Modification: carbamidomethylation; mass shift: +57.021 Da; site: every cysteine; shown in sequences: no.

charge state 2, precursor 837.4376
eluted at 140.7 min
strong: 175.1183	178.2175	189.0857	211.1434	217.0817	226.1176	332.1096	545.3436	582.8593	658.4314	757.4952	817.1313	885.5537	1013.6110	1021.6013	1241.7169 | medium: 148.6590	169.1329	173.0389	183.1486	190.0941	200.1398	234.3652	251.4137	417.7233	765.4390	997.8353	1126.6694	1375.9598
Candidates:
- SESEDLQQVIASVLR	near certain
Formula: C70H120N20O27; Share of listed intensity explained: 51%; Species: Homo sapiens
Fragment ions:
y8: 885.5537
y9: 1013.6110
y6: 658.4314
int SED: 332.1096
b2: 217.0817
y5: 545.3436
y7: 757.4952
y1: 175.1183
y11: 1241.7169
a2: 189.0857

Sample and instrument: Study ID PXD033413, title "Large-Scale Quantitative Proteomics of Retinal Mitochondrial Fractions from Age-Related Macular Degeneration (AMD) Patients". Organism(s): Homo sapiens. Sample details: material: retinal pigment epithelium, organelle-enriched fraction; clinical group: early AMD (Minnesota Grading System stage 2). Proteolytic enzyme: trypsin. Recorded on Orbitrap Fusion Lumos.